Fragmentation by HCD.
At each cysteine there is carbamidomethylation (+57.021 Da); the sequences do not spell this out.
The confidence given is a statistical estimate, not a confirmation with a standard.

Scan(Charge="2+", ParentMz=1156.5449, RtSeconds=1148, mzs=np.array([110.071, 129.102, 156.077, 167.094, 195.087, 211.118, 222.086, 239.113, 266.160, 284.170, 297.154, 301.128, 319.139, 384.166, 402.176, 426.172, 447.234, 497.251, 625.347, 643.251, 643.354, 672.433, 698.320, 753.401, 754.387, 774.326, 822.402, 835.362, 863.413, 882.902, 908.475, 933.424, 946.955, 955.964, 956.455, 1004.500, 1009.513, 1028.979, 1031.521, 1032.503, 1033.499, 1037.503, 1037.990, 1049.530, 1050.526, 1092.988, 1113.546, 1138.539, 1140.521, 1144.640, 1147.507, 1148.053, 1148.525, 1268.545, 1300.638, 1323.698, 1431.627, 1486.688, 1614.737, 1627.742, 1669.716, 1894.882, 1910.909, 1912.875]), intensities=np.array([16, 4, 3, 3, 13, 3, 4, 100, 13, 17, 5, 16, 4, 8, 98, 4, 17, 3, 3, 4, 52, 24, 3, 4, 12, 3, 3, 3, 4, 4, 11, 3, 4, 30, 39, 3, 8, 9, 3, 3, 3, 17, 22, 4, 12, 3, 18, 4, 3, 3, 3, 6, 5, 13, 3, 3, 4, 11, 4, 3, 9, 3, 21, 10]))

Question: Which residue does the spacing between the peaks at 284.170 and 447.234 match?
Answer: The gap is 163.064, which matches tyrosine (Y), residue mass 163.063.

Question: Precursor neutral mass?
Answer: The m/z less the proton mass (1.00728), all multiplied by 2, is 2311.075 Da.

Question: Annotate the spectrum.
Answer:
y2 +HK 284.170
y3 +Y 447.234
y5 +PV 643.354
y7 +HQ 908.475
y8 +T 1009.513
y10 +YQ 1300.638
y12 +GE 1486.688
y13 +Q 1614.737
y16 +PAQ 1910.909
y16²⁺ 955.964
y17²⁺ +Y 1037.503
b2 +TH 239.113
b3 +Y 402.176
b6 +PAQ 698.320
b14 1669.716
b14²⁺ 835.362
b16²⁺ +PV 933.424
y1-H2O 129.102
y2-H2O 266.160
y6-NH3 754.387
y14-NH3²⁺ 863.413
y16-H2O²⁺ 946.955
y17-NH3²⁺ 1028.979
b3-H2O 384.166
a2 211.118
precursor-NH3²⁺ 1148.053
internal-PAQ 297.154
internal-HY 301.128
internal-PVYH 497.251
imm(H) 110.071

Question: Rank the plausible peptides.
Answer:
1) THYPAQQGEYQTHQPVYHK	99%